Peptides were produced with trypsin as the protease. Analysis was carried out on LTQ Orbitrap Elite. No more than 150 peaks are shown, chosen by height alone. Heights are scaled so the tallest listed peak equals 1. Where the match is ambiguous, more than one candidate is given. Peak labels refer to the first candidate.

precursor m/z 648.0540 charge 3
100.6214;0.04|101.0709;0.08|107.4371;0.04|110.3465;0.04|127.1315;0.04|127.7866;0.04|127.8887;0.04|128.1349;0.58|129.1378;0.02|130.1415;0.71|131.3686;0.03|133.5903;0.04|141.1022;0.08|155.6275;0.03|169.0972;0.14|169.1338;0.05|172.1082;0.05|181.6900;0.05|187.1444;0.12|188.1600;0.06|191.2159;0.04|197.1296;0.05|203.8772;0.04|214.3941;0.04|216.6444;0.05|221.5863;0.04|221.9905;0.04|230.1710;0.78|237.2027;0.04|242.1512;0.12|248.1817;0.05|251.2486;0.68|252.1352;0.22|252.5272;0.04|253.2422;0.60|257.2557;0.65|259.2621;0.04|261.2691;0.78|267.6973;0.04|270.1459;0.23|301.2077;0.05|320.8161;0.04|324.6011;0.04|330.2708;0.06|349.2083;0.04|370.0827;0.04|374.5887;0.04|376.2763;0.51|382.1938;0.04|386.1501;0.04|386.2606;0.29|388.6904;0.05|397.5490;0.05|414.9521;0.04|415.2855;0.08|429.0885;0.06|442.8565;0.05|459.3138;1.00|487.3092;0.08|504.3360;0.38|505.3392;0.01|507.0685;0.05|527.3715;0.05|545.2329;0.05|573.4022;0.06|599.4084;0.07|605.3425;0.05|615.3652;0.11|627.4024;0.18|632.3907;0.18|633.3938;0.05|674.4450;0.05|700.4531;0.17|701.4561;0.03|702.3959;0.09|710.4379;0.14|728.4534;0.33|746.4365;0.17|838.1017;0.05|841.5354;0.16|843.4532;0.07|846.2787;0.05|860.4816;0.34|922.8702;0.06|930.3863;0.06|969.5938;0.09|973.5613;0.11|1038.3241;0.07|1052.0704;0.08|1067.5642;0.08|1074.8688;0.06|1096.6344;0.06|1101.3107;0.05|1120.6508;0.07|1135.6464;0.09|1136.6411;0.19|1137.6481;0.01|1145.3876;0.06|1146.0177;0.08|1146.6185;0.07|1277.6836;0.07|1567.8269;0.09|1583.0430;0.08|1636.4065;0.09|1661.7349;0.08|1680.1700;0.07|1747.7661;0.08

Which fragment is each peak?
376.28 y1; 504.34 y2; 632.39 y3; 746.44 y4; 860.48 y5; 973.56 y6; 459.31 b2; 627.40 b4; 728.45 b5; 841.54 b6; 969.59 b7; 487.31 y2-NH3; 615.37 y3-NH3; 843.45 y5-NH3; 710.44 b5-H2O; 599.41 a4; 700.45 a5; 252.14 internal-PAT-H2O; 270.15 internal-PAT; 101.07 immonium Q; 230.17 whole tag; 127.13 reporter; 128.13 reporter; 129.14 reporter; 130.14 reporter; 505.34 y2 isotope; 633.39 y3 isotope; 701.46 a5 isotope

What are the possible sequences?
TK(+229.16)PATIQLNNQQK(+229.16)
Conf.: confident
Next best: none in contention

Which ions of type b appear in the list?
b2, b4, b5, b6 and b7.

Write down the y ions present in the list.
y1, y2, y3, y4, y5 and y6.

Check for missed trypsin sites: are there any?
It has none.

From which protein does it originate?
Centrin-1 (MGAL_10B019251, A0A8B6H194), residues 6 to 18.